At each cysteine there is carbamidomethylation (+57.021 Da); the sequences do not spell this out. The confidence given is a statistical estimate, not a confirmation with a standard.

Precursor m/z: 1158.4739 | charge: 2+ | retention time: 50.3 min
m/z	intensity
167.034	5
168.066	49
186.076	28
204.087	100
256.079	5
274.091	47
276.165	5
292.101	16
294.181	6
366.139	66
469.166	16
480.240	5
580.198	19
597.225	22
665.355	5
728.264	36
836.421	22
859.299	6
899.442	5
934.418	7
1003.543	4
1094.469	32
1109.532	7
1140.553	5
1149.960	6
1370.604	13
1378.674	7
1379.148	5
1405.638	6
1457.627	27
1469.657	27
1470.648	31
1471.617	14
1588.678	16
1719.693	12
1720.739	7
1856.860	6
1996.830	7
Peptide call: [Gln->pyro-Glu]-QGENGQMMSCTCLGNGKGEFK
Match probability: 99%
Competing matches: -
Calculated monoisotopic mass: 2314.9439 Da | Explained intensity: 31% | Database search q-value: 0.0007 | From protein: Fibronectin (FN1, P02751) | Position in protein: 2358-2378 | Protein's organism: Homo sapiens | Neutral mass: 2314.933 Da
Ion assignments:
167.034	5	?
168.066	49	?
186.076	28	?
204.087	100	?
256.079	5	?
274.091	47	?
276.165	5	?
292.101	16	?
294.181	6	y(2)
366.139	66	?
469.166	16	b(5)
480.240	5	y(4)
580.198	19	b(6)-NH3
597.225	22	b(6)
665.355	5	y(6)
728.264	36	b(7)
836.421	22	y(8)
859.299	6	b(8)
899.442	5	?
934.418	7	?
1003.543	4	?
1094.469	32	?
1109.532	7	y(10)
1140.553	5	?
1149.960	6	p-NH3++
1370.604	13	y(12)
1378.674	7	?
1379.148	5	?
1405.638	6	?
1457.627	27	y(13)
1469.657	27	?
1470.648	31	?
1471.617	14	?
1588.678	16	y(14)
1719.693	12	y(15)
1720.739	7	?
1856.860	6	?
1996.830	7	?

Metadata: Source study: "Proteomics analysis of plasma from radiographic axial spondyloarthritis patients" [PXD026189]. Source organism: Homo sapiens. Sample conditions: material: depleted plasma; time: baseline; treatment: none (pre-treatment); clinical group: axial spondyloarthritis, non-responder. The protease here was trypsin. Instrument used: Q Exactive HF.